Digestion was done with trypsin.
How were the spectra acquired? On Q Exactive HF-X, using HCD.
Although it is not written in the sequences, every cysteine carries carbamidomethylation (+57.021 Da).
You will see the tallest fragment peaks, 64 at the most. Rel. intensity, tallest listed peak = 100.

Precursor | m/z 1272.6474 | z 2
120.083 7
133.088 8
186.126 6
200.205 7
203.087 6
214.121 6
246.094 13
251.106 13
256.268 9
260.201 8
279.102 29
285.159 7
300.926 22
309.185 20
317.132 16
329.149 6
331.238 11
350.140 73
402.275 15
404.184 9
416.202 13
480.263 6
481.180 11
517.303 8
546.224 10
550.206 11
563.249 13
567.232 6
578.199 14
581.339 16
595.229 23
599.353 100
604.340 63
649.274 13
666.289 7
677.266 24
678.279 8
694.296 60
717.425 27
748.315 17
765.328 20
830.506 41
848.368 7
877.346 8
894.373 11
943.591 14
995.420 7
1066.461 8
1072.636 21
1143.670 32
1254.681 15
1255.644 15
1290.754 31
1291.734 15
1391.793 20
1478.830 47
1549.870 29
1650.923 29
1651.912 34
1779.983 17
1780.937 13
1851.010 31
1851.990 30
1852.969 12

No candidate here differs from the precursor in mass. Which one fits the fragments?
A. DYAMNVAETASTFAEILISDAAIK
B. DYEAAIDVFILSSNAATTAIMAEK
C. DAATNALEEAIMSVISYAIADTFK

Pick A, DYAMNVAETASTFAEILISDAAIK. Compare the matched b and y ions: 25 for A, 2 for B and 0 for C.

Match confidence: firm
Ion assignments: y2 260.201, y3 331.238, y4 402.275, y5 517.303, y6 604.340, y7 717.425, y8 830.506, y9 943.591, y10 1072.636, y11 1143.670, y12 1290.754, y13 1391.793, y14 1478.830, y15 1549.870, y16 1650.923, y17 1779.983, y18 1851.010, b2 279.102, b3 350.140, b4 481.180, b5 595.229, b6 694.296, b7 765.328, b8 894.373, b9 995.420, b10 1066.461, b5-17 578.199, b6-17 677.266, b7-17 748.315, b8-17 877.346, a2 251.106, a5 567.232, internal-NV-28 186.126, internal-AM 203.087, internal-NV 214.121, internal-MN 246.094, internal-NVA 285.159, internal-AMN 317.132, internal-AMNV 416.202, immonium F 120.083